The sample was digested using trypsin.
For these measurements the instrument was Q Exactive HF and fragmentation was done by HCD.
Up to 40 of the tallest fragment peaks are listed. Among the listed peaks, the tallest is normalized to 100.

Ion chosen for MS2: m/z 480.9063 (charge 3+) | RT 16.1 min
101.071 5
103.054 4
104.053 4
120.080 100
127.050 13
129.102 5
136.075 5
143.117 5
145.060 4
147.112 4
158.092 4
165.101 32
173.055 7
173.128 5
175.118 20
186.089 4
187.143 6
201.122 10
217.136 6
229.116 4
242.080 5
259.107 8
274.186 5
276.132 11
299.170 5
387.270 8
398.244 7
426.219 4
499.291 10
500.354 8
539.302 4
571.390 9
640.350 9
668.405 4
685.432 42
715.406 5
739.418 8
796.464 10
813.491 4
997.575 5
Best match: GDDLDSVVTLGH(cam)R
Match probability: 0.40
Observed mass: 1439.697 Da
Peak identities: a2 at 145.060, y1-NH3 at 158.092, b2 at 173.055, y1 at 175.118, y3 at 426.219, y4 at 539.302, y5 at 640.350, y6 at 739.418